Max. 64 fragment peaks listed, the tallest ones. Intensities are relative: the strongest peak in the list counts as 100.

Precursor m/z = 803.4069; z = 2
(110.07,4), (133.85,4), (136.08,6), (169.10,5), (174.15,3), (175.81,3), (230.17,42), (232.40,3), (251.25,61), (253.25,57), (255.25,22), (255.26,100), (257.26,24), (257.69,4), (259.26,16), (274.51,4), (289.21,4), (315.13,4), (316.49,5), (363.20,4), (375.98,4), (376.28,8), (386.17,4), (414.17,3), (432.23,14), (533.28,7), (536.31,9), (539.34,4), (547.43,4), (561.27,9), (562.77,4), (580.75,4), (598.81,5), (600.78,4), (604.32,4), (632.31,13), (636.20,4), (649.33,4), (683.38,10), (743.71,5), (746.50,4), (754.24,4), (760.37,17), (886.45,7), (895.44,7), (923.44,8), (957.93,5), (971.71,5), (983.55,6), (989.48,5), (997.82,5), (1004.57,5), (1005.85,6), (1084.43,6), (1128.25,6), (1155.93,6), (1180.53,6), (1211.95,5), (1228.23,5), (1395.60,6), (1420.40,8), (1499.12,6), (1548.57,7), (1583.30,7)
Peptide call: [TMT6plex]-SDEAQYFC[Carbamidomethyl]K[TMT6plex]
Confidence: 0.99
Modified residues: a TMT 6/10/11-plex tag on the N-terminus, carbamidomethylation on C8 and a TMT 6/10/11-plex tag on K9; Share of listed intensity explained: 24%; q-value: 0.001; Taxon: Mytilus galloprovincialis
Peak annotations:
376.28 y1
536.31 y2
683.38 y3
432.23 b2
561.27 b3
632.31 b4
760.37 b5
923.44 b6
289.21 a1
533.28 a3
604.32 a4
895.44 a6
136.08 imm(Y)
230.17 whole tag

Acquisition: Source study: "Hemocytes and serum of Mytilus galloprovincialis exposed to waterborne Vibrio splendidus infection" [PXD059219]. This sample is of Mytilus galloprovincialis origin. Sample details: run type: fraction series; material: hemocytes; tmt mix: 5 control and 5 Vibrio splendidus infected pools; fraction: high pH fraction 4. Peptides were produced with trypsin as the protease. The instrument was LTQ Orbitrap Elite.